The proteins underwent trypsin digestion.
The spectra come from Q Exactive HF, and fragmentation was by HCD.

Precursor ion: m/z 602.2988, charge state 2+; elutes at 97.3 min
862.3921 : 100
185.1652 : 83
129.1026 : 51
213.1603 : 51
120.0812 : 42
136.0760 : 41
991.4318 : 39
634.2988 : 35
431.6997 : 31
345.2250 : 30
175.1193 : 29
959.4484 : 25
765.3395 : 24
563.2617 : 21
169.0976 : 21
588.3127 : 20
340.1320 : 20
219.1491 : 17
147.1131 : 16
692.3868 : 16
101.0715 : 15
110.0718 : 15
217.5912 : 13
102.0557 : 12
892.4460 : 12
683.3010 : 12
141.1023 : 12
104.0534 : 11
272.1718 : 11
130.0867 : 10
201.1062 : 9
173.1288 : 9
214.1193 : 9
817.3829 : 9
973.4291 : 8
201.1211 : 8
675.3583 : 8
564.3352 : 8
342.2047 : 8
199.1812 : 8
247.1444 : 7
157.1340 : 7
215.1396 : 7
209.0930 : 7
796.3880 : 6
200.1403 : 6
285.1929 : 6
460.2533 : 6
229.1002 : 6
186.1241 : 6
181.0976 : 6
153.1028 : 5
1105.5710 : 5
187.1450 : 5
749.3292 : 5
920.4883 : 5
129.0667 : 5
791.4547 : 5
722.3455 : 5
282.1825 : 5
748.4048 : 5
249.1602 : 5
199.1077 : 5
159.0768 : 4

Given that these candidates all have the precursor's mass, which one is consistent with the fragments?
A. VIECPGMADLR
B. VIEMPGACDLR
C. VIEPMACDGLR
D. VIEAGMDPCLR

C - VIEPMACDGLR. Matching the b and y ions to the spectrum gives 6 for A, 7 for B, 11 for C and 6 for D.

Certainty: 0.99
Labelled peaks: y1 (175.1193) | y3 (345.2250) | y4 (460.2533) | y5 (563.2617) | y6 (634.2988) | y7 (765.3395) | y8 (862.3921) | y8 2+ (431.6997) | y9 (991.4318) | b2 (213.1603) | b3 (342.2047) | y9-H2O (973.4291) | a2 (185.1652) | internal PM-CO (201.1062) | internal PM (229.1002) | imm. E (102.0557) | imm. M (104.0534)